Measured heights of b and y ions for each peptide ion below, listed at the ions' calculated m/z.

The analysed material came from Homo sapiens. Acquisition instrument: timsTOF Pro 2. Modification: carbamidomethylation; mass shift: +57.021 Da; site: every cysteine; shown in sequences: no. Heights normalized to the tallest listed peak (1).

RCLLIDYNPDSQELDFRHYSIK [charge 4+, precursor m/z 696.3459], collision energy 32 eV
867.926=1.00 y_14 2+
771.418=0.76 b_6
475.764=0.69 y_7 2+
543.307=0.47 b_4
402.230=0.43 y_6 2+
802.872=0.41 b_13 2+
654.341=0.41 y_10 2+
573.292=0.35 b_9 2+
1048.524=0.30 b_8
467.744=0.29 b_7 2+
656.391=0.29 b_5
1006.479=0.27 y_16 2+
718.370=0.27 y_11 2+
430.223=0.26 b_3
1063.993=0.24 y_17 2+
859.414=0.22 b_14 2+
255.650=0.22 y_4 2+
934.482=0.19 b_7
761.886=0.18 y_12 2+
819.400=0.17 y_13 2+
510.292=0.16 y_4
738.351=0.16 b_12 2+
1307.674=0.14 y_10
924.947=0.12 y_15 2+
950.521=0.11 y_7
1178.632=0.11 y_9
916.928=0.10 b_15 2+
1065.548=0.09 y_8
328.699=0.05 b_5 2+

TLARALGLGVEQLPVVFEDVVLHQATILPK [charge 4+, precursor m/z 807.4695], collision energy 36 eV
541.322=1.00 b_11 2+
953.046=0.91 y_17 2+
357.250=0.72 y_3
626.398=0.61 b_6
710.420=0.59 b_14 2+
605.351=0.58 b_12 2+
854.985=0.53 y_15 2+
952.594=0.53 b_10
476.801=0.52 b_10 2+
427.266=0.51 b_9 2+
661.893=0.50 b_13 2+
609.882=0.49 y_11 2+
1009.588=0.48 y_18 2+
853.525=0.44 b_9
1054.591=0.43 b_20 2+
683.420=0.43 b_7
805.451=0.42 y_14 2+
731.917=0.37 y_13 2+
442.277=0.36 b_4
1119.688=0.35 y_10
667.396=0.29 y_12 2+
796.504=0.28 b_8
1216.183=0.28 y_22 2+
1081.636=0.26 b_11
1209.695=0.25 b_12
1322.779=0.25 b_13
907.536=0.24 y_8
244.166=0.23 y_2
809.488=0.22 b_16 2+
1333.784=0.17 y_12
770.477=0.15 y_7
1020.620=0.14 y_9
1609.895=0.05 y_14

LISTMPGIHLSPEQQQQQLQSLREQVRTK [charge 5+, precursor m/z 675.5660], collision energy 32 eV
871.487=1.00 y_14 2+
515.312=0.81 y_8 2+
558.828=0.79 y_9 2+
622.857=0.64 y_10 2+
227.175=0.59 b_2
935.516=0.58 y_15 2+
807.458=0.49 y_13 2+
688.866=0.44 b_13 2+
760.431=0.33 y_6
999.546=0.31 y_16 2+
1150.629=0.27 b_11
679.399=0.13 y_11 2+
743.428=0.10 y_12 2+

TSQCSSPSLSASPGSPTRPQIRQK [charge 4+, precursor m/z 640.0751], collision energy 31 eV
634.365=1.00 y_11 2+
805.442=0.98 y_15 2+
682.891=0.92 y_12 2+
761.926=0.86 y_14 2+
605.854=0.84 y_10 2+
726.408=0.56 y_13 2+
861.984=0.50 y_16 2+
948.409=0.31 b_9
651.240=0.30 b_6
835.325=0.28 b_8
564.208=0.22 b_5

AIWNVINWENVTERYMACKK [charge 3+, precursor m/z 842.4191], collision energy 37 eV
971.469=1.00 y_15 2+
914.927=0.59 y_14 2+
1078.025=0.55 y_17 2+
857.906=0.54 y_13 2+
485.251=0.42 b_4
1171.064=0.42 y_18 2+
371.208=0.41 b_3
275.208=0.40 y_2
764.866=0.38 y_12 2+
811.446=0.38 b_7
1085.523=0.37 y_8
697.403=0.37 b_6
584.319=0.36 b_5
997.525=0.30 b_8
1021.003=0.29 y_16 2+
956.480=0.23 y_7
1186.571=0.11 y_9
637.316=0.04 y_5

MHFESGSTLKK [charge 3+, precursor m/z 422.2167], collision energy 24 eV
567.301=1.00 y_10 2+
498.772=0.87 y_9 2+
288.689=0.72 y_5 2+
388.292=0.51 y_3
720.425=0.48 y_7
489.340=0.48 y_4
545.218=0.47 b_4
576.372=0.44 y_5
559.769=0.42 b_10 2+
416.175=0.40 b_3
689.271=0.40 b_6
316.628=0.37 b_5 2+
996.536=0.37 y_9
269.107=0.36 b_2
275.208=0.35 y_2
849.468=0.33 y_8
633.393=0.31 y_6
632.250=0.23 b_5
776.303=0.12 b_7

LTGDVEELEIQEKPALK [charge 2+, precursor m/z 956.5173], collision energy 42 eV
428.287=1.00 y_4
556.382=0.62 y_5
1525.847=0.60 y_13
1297.736=0.58 y_11
1356.653=0.52 b_12
813.483=0.43 y_7
486.256=0.42 b_5
685.424=0.42 y_6
1099.552=0.37 b_10
1227.610=0.36 b_11
857.425=0.23 b_8
744.341=0.17 b_7

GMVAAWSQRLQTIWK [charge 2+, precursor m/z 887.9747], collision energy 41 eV
1442.757=1.00 b_13
703.323=0.86 b_7
333.192=0.83 y_2
430.212=0.66 b_5
1345.738=0.65 y_10
446.276=0.60 y_3
547.324=0.48 y_4
1228.625=0.47 b_11
1100.567=0.41 b_10
1072.626=0.31 y_8
1159.658=0.15 y_9

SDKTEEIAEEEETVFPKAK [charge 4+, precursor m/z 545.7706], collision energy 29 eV
689.434=1.00 y_6
524.787=0.99 y_9 2+
869.389=0.89 b_15 2+
443.298=0.82 y_4
653.830=0.79 y_11 2+
746.320=0.78 b_13 2+
590.366=0.71 y_5
790.482=0.64 y_7
561.251=0.58 b_5
689.348=0.58 y_12 2+
874.415=0.56 b_8
432.209=0.55 b_4
346.245=0.52 y_3
1048.567=0.49 y_9
803.378=0.45 b_7
690.294=0.45 b_6
589.309=0.41 y_10 2+
345.651=0.38 b_6 2+
919.525=0.35 y_8

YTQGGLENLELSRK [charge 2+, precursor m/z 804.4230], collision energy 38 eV
303.214=1.00 y_2
393.177=0.77 b_3
1215.669=0.65 y_11
632.373=0.59 y_5
507.220=0.56 b_5
503.330=0.53 y_4
1343.728=0.51 y_12
859.500=0.46 y_7
745.457=0.46 y_6
390.246=0.43 y_3
1105.516=0.40 b_10
1218.600=0.35 b_11
988.542=0.29 y_8
1158.648=0.14 y_10
863.389=0.13 b_8

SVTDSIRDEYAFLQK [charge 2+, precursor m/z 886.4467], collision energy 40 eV
1003.469=1.00 b_9
388.255=0.85 y_3
1384.638=0.64 b_12
535.324=0.45 y_4
1497.722=0.44 b_13
1013.494=0.36 y_8
1237.570=0.36 b_11

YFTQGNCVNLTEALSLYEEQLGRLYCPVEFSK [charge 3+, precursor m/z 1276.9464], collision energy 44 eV
381.213=1.00 y_3
1400.684=0.94 b_24 2+
711.310=0.64 b_6
1197.536=0.47 b_10
871.340=0.43 b_7
1029.471=0.42 y_8

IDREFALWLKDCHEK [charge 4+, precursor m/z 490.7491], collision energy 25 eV
732.367=1.00 b_6
614.811=0.97 y_9 2+
516.269=0.72 b_8 2+
845.452=0.68 b_7
465.229=0.62 y_7 2+
558.269=0.62 y_8 2+
661.330=0.60 b_5
408.687=0.58 y_6 2+
816.367=0.56 y_6
1031.531=0.47 b_8
514.262=0.46 b_4
774.387=0.44 b_12 2+
929.451=0.44 y_7
688.272=0.40 y_5
385.219=0.38 b_3
788.385=0.33 y_12 2+
573.245=0.14 y_4

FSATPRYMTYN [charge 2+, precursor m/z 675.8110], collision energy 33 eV
296.124=1.00 y_2
397.172=0.65 y_3
1055.498=0.60 b_9
528.212=0.56 y_4
1116.514=0.54 y_9
954.450=0.52 b_8
847.377=0.46 y_6
306.145=0.46 b_3
944.429=0.39 y_7
407.193=0.38 b_4
1203.546=0.30 y_10
823.410=0.28 b_7
1045.477=0.28 y_8
660.346=0.27 b_6
1218.561=0.20 b_10